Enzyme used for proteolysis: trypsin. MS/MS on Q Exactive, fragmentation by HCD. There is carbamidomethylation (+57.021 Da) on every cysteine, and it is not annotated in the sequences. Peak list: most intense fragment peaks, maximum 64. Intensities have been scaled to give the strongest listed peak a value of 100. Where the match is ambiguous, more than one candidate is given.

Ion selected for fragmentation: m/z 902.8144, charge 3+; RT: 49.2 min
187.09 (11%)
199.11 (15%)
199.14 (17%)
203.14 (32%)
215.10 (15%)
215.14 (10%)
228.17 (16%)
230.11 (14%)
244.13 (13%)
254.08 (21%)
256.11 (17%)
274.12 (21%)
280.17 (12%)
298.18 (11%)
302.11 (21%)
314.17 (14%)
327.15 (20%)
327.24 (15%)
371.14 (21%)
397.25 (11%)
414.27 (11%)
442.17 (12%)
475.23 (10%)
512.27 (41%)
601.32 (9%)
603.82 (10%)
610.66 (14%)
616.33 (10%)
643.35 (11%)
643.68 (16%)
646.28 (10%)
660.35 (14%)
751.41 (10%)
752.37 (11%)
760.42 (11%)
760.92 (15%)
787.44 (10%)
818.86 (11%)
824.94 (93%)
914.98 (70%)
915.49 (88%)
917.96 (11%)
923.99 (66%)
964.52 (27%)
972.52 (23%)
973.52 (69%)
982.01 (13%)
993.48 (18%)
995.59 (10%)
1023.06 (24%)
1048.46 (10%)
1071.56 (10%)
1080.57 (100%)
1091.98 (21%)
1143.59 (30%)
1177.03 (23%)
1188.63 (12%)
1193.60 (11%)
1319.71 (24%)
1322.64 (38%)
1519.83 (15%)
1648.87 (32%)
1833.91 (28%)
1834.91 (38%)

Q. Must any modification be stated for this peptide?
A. No modification to report.

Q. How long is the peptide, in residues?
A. 25 residues in total.

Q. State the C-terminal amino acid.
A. The residue is leucine or isoleucine (L/I).

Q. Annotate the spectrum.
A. 199.11 is int. PT, 199.14 is b2, 203.14 is y2, 215.10 is int. VD, 215.14 is int. IT, 228.17 is int. VK, 230.11 is int. SAA, 256.11 is int. WS-H2O, 274.12 is int. WS, 280.17 is int. PTV-H2O, 298.18 is int. PTV, 302.11 is int. DW, 314.17 is int. VVD, 327.24 is b3, 397.25 is int. PTVV, 512.27 is int. PTVVD, 603.82 is b11++, 646.28 is int. PFTDAN, 660.35 is b12++, 751.41 is b14-H2O++, 760.42 is b14++, 760.92 is b14++ M+1, 787.44 is b7, 824.94 is b15++, 914.98 is b17-H2O++, 915.49 is b17-H2O++ M+1, 923.99 is b17++, 964.52 is b18-H2O++, 972.52 is b9, 973.52 is b18++, 1023.06 is b19++, 1071.56 is b20-H2O++, 1080.57 is b20++, 1319.71 is b12, 1519.83 is b14, 1648.87 is b15

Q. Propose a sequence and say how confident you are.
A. VVKPFTDANPHITVEPTVVDWSAAL
Est. probability: 99%
Other candidates: none